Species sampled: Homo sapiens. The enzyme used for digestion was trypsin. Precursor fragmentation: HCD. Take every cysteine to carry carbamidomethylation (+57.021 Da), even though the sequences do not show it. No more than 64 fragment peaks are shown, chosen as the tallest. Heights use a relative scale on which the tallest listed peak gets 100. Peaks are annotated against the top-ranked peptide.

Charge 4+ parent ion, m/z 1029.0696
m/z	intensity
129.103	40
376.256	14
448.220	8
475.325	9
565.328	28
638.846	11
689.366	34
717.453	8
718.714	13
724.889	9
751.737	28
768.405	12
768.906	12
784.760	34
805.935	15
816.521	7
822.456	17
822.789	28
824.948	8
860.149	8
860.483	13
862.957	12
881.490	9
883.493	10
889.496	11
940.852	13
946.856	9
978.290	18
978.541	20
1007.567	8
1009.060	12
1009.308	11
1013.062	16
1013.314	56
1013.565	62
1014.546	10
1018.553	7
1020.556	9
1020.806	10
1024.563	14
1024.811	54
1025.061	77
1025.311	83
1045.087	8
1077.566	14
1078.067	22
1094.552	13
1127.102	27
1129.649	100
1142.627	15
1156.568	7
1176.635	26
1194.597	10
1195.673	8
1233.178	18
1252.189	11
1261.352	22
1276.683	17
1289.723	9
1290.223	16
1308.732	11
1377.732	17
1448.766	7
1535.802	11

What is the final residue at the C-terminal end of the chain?
Lysine (K)

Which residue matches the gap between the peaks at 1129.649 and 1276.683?
Gap 147.034: methionine (M) with oxidation, residue mass 147.035.

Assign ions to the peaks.
376.256 y3 +TKK, 475.325 y4 +V, 717.453 y6 +LE, 816.521 y7 +V, 1129.649 y10 +PTD, 565.328 y10(2+), 1276.683 y11 +M(+15.99), 638.846 y11(2+), 1377.732 y12 +T, 1448.766 y13 +A, 724.889 y13(2+), 1535.802 y14 +S, 768.405 y14(2+), 824.948 y15(2+) +L, 881.490 y16(2+) +L, 1252.189 y23(2+), 1308.732 y24(2+) +L, 448.220 b4, 689.366 b6 +QI, 1094.552 b9 +YEI, 805.935 b13(2+), 862.957 b14(2+) +N, 1077.566 b18(2+), 718.714 b18(3+), 1127.102 b19(2+) +V, 751.737 b19(3+), 1176.635 b20(2+) +V, 784.760 b20(3+), 1233.178 b21(2+) +L, 822.456 b21(3+), 1289.723 b22(2+) +L, 860.149 b22(3+), 129.103 y1-H2O, 1013.062 precursor-CH4SO(4+), 1024.563 precursor-H2O(4+), 1024.811 precursor-NH3(4+), 768.906 y14(2+)+i, 822.789 b21(3+)+i, 860.483 b22(3+)+i, 1013.314 precursor-CH4SO(4+)+i, 1013.565 precursor-CH4SO(4+)+2i, 1025.061 precursor-NH3(4+)+i, 1025.311 precursor-NH3(4+)+2i, 1078.067 b18(2+)+i, 1290.223 b22(2+)+i

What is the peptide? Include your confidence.
GFKDQIYEIFQKLNTSIQVVLLSATM(+15.99)PTDVLEVTKK, very strong, 99%